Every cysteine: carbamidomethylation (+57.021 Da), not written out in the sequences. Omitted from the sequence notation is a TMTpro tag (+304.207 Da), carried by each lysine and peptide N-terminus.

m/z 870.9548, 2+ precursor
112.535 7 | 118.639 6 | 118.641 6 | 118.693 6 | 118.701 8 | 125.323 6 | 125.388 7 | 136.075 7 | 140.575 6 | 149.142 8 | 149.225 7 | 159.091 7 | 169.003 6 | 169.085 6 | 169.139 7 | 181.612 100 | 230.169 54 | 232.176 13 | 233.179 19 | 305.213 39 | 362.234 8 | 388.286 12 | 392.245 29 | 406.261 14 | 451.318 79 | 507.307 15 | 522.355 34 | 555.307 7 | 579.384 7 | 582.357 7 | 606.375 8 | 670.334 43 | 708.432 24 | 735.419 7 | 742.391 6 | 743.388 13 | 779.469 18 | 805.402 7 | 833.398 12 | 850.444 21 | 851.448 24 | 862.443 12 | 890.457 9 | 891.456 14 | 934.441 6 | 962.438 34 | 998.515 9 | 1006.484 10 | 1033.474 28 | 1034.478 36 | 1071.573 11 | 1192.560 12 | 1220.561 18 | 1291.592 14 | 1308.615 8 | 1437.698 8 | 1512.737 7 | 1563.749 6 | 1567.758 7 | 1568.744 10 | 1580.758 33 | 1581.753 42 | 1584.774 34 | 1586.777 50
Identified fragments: y1 +K at 451.318, y2 +A at 522.355, y3 +W at 708.432, y4 +A at 779.469, y6 +YE at 1071.573, b1 +S at 392.245, b2 +Y at 555.307, b3 +D at 670.334, b4 +Y at 833.398, b5 +E at 962.438, b6 +A at 1033.474, a4 at 805.402, a5 at 934.441, precursor-NH3²⁺ at 862.443, imm(Y) at 136.075, imm(W) at 159.091, intact tag at 305.213, b6 13C at 1034.478
Proposed sequence: SYDYEAWAK 99%
Monoisotopic mass: 1739.9016 Da; Error: -3.8 ppm; Cleavages seen: 8 of 8; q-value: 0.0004; Observed mass: 1739.895 Da
Likely also present: TTVEDFCMK (2+, m/z 869.95): b2 at 507.307, y2 at 582.357, b3 at 606.375, b4 at 735.419, y3 at 742.391, b5 at 850.444

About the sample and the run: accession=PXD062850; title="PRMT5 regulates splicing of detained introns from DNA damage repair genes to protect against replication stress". The biological material was derived from Homo sapiens. Recorded for this sample: material: Merkel cell carcinoma cells. Enzyme: trypsin. Recorded with HCD fragmentation (instrument: Orbitrap Eclipse).